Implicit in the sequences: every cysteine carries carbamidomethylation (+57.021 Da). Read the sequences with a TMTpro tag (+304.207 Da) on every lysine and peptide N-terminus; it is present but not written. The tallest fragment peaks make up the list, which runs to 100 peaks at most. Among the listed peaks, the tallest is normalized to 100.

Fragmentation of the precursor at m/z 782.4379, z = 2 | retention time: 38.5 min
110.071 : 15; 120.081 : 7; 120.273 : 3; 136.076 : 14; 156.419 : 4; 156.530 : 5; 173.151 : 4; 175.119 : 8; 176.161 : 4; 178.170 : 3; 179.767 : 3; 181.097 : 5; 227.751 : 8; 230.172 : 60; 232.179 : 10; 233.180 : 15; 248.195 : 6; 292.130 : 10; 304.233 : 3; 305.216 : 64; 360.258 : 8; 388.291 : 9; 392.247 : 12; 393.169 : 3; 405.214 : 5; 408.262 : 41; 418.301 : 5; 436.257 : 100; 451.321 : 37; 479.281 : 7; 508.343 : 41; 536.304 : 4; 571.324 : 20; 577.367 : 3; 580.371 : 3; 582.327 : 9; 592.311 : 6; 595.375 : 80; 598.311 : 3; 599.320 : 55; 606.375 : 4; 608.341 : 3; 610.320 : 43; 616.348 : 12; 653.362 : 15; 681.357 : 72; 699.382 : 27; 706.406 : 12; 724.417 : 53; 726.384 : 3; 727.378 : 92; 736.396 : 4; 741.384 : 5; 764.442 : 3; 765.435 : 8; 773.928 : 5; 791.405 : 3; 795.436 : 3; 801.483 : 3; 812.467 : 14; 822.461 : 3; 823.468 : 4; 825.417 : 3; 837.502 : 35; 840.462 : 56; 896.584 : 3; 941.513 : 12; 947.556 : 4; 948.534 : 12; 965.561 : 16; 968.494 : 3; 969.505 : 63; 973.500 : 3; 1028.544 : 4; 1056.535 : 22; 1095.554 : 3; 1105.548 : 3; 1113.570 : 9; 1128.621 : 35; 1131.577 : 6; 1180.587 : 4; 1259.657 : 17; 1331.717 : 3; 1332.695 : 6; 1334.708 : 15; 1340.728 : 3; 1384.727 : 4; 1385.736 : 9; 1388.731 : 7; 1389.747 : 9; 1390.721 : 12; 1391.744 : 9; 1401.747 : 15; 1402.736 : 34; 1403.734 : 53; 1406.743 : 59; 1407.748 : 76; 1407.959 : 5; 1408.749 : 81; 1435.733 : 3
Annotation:
y1: 451.321
y2: 508.343
y3: 595.375
y4: 724.417
y5: 837.502
y6: 965.561
y7: 1128.621
b1: 436.257
b2: 599.320
b3: 727.378
b4: 840.462
b5: 969.505
b6: 1056.535
y3-H2O: 577.367
y4-H2O: 706.406
y6-H2O: 947.556
y6-NH3: 948.534
b7-H2O: 1095.554
a1: 408.262
a2: 571.324
a3: 699.382
a4: 812.467
a5: 941.513
a6: 1028.544
precursor-NH3²⁺: 773.928
YQ internal: 292.130
YQL internal: 405.214
immonium Y: 136.076
intact tag: 305.216
Likeliest peptide: MYQLESGK
Conf.: 99%
Elemental formula: C57[13C]14H116N12[15N]4O20S | Theoretical neutral mass: 1562.8624 Da | Precursor mass error: -0.7 ppm | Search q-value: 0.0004 | Measured neutral mass: 1562.861 Da

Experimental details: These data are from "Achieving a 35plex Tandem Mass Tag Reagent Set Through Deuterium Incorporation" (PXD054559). Species of origin: Homo sapiens. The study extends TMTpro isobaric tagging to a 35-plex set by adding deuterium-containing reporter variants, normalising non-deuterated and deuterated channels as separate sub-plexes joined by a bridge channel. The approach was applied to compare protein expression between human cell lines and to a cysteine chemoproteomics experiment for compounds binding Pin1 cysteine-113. Conditions of this sample: material: cells. The protein sample was treated with trypsin for digestion. Method used for fragmentation: HCD.